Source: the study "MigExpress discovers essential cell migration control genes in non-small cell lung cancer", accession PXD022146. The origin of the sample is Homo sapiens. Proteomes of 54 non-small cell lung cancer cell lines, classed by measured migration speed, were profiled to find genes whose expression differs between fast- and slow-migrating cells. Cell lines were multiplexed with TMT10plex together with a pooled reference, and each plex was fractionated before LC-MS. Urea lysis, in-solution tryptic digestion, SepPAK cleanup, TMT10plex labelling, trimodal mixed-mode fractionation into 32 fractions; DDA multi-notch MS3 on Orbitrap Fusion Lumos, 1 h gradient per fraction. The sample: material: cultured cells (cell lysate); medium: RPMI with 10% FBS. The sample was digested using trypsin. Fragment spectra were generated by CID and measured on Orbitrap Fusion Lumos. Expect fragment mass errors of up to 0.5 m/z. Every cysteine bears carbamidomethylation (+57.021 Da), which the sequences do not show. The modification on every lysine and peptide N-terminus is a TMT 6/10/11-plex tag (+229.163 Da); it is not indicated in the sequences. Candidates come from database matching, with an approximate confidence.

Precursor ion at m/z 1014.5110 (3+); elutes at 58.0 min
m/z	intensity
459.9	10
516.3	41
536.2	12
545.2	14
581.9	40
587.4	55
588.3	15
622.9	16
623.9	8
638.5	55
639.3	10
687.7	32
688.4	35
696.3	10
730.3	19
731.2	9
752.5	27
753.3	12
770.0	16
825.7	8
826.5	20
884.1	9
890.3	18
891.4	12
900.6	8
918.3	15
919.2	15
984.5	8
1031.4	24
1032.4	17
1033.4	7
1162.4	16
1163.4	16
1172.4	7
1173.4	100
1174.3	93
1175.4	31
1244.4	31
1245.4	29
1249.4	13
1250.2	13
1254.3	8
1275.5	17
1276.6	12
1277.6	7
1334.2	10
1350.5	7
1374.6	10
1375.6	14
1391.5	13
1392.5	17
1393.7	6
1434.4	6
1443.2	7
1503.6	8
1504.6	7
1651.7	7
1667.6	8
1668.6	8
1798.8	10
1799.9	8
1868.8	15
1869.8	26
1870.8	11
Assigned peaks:
536.2 → y(2)
730.3 → y(4)
890.3 → y(5)
1173.4 → y(7)
587.4 → y(7)^2
1244.4 → y(8)
622.9 → y(8)^2
1391.5 → y(9)
696.3 → y(9)^2
770.0 → y(10)^2
1667.6 → y(11)
884.1 → y(12)^2
1249.4 → y(20)^2
1350.5 → y(22)^2
900.6 → y(22)^3
545.2 → b(3)
918.3 → b(8)
1031.4 → b(9)
516.3 → b(9)^2
1162.4 → b(10)
581.9 → b(10)^2
1275.5 → b(11)
638.5 → b(11)^2
688.4 → b(12)^2
1503.6 → b(13)
752.5 → b(13)^2
1868.8 → b(16)
1374.6 → b(12) or y(9)-17
731.2 → y(4) 13C
891.4 → y(5) 13C
1032.4 → b(9) 13C
1174.3 → y(7) 13C
1245.4 → y(8) 13C
1276.6 → b(11) 13C
1504.6 → b(13) 13C
1668.6 → y(11) 13C
Putative peptide: ISDTGSAGLMLVEFFAPWCGHCK (prob. 99%)
PTMs: only the fixed ones
Elemental formula: C131[13C]8H211N31[15N]2O37S3
Precursor error: +3.2 ppm
Share of listed intensity explained: 71%
Bond coverage: 14 of 22
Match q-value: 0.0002
Protein: Protein disulfide-isomerase A3 (PDIA3, P30101)
Taxon: Homo sapiens
Residues whose order the peaks leave open: S2-D3, T4-G8, P17-W18, G20-H21, C22-K23